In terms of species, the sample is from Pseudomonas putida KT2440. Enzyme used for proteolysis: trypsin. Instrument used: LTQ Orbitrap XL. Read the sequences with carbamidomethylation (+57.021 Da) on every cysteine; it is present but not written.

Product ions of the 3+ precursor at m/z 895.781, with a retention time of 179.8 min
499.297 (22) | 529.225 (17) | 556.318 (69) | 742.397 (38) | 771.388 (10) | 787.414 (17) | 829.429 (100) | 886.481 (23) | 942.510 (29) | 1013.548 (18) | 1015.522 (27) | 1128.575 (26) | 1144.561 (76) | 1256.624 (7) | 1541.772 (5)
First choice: SPADRFIVEEPSTQDAISWGPINR
How sure: very high, 99%
Other contenders: n/a
Elemental formula: C118H181N33O39
Calculated monoisotopic mass: 2684.3194 Da
Intensity explained: 100%
Cleavages seen: 12 of 23
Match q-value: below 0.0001
Protein match: Phosphoenolpyruvate carboxykinase (ATP) (pckA, A5VX32)
Protein positions: 46-69
Observed mass: 2684.321 Da
Annotation: 499.297 y4, 529.225 int PSTQD, 556.318 y5, 742.397 y6, 771.388 y14^2, 787.414 b7, 829.429 y7, 886.481 b8, 942.510 y8, 1013.548 y9, 1015.522 b9, 1128.575 y10, 1144.561 b10, 1256.624 y11, 1541.772 y14